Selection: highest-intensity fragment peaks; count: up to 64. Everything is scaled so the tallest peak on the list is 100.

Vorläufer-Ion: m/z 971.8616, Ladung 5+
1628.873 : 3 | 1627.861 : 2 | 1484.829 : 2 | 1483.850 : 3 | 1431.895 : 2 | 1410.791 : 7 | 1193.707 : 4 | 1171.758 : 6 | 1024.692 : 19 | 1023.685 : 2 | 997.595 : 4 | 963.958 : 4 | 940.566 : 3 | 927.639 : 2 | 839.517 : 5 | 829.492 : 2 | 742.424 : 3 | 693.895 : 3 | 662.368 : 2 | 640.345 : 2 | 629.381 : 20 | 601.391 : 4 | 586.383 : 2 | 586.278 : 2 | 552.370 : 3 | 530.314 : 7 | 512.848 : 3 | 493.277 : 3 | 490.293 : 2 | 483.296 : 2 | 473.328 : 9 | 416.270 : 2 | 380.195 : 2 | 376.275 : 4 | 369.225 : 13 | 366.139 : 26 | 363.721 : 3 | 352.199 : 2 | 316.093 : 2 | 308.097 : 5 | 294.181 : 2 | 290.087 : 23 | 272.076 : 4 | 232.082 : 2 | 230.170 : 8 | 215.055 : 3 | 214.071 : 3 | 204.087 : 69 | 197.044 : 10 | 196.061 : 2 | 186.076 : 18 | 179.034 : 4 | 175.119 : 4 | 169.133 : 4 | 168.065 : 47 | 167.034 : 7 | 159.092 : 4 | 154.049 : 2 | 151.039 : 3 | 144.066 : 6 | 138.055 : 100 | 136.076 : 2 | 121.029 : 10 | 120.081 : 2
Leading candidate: no confident match
Measured neutral mass: 4854.272 Da

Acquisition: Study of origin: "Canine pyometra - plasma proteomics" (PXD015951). Sample: Canis lupus familiaris. Experimental condition: material: blood plasma. Digestion of the proteins employed trypsin. Instrument | Q Exactive Plus.